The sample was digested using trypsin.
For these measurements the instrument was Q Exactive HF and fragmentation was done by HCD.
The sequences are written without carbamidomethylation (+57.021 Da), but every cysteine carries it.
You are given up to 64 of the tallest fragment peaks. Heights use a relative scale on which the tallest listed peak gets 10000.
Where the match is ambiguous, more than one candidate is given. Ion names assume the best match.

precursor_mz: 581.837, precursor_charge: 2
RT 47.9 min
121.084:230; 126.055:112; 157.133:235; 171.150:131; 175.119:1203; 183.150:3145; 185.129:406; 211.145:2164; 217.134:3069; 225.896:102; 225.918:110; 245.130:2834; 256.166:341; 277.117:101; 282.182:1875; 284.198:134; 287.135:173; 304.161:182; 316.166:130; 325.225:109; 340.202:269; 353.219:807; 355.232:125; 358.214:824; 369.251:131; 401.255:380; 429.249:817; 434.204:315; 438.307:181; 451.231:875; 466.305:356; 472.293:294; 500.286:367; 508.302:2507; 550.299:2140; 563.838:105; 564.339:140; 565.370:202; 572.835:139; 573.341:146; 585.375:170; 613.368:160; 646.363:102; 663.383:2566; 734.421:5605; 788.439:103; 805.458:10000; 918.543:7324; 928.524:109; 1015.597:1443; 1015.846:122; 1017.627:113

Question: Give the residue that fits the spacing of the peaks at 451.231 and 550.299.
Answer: The residue mass of valine (V) is 99.068, which matches the gap of 99.068.

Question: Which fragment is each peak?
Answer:
internal-LA-28 157.13
y1 175.12
internal-PL-28 183.15
internal-LA 185.13
internal-PL 211.15
a2 217.13
b2 245.13
internal-LAA 256.17
internal-FE 277.12
internal-PLA 282.18
internal-ALV 284.20
y2-17 287.14
y2 304.16
b3-18 340.20
internal-PLAA 353.22
internal-AALV 355.23
b3 358.21
internal-LAAL 369.25
a4 401.26
b4 429.25
y3-17 434.20
y3 451.23
internal-PLAAL 466.31
a5 472.29
b5 500.29
y9^2 508.30
y4 550.30
internal-PLAALV 565.37
parent-18^2 572.84
parent-18^2+i 573.34
a6 585.38
b6 613.37
y5-17 646.36
y5 663.38
y6 734.42
y7-17 788.44
y7 805.46
y8 918.54
y9 1015.60

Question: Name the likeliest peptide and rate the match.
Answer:
#1 FPLAALVFER (confidence 99%)

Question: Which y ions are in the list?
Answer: y1, y2, y3, y4, y5, y6, y7, y8 and y9.

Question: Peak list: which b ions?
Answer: b2, b3, b4, b5 and b6.